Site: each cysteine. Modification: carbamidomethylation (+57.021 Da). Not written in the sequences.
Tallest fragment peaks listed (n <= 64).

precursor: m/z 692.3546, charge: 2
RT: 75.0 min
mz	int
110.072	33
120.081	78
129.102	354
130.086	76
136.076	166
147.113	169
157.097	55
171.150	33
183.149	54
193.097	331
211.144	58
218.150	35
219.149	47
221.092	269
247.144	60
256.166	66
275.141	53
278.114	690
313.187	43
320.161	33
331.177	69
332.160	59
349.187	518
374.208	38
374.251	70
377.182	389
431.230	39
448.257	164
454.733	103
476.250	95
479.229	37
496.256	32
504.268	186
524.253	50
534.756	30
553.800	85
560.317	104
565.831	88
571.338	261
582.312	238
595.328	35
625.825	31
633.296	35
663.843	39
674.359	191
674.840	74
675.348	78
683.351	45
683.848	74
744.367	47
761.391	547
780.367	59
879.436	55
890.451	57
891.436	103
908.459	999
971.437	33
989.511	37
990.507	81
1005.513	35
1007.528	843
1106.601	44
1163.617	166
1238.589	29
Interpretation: GYGVVFSNGERAK - 99%
Modified residues: none
Calculated monoisotopic mass: 1382.6943 Da
Precursor mass error: +0.3 ppm
Matched intensity: 84%
Protein's organism: Homo sapiens
Order taken from the database: G9-E10
Matched peaks: {"120.081": "imm F", "129.102": "y1-H2O", "130.086": "y1-NH3", "136.076": "imm Y", "147.113": "y1", "157.097": "internal GV", "193.097": "a2", "218.150": "y2", "219.149": "internal VF-CO", "221.092": "b2", "247.144": "internal VF", "256.166": "internal GVV", "278.114": "b3", "320.161": "internal YGV", "349.187": "a4", "374.251": "y3", "377.182": "b4", "448.257": "a5", "454.733": "y8^2", "476.250": "b5", "504.268": "y9^2", "553.800": "y10^2", "560.317": "y5", "582.312": "y11^2", "663.843": "y12^2", "674.359": "y6", "683.351": "precursor-H2O^2", "683.848": "precursor-NH3^2", "744.367": "y7-NH3", "761.391": "y7", "890.451": "y8-H2O", "891.436": "y8-NH3", "908.459": "y8", "989.511": "y9-H2O", "990.507": "y9-NH3", "1007.528": "y9", "1106.601": "y10", "1163.617": "y11"}

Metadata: Sample from Homo sapiens. The sample: method: Q Exactive, LC-MS/MS. Protease for the digest: trypsin. Fragmentation by HCD.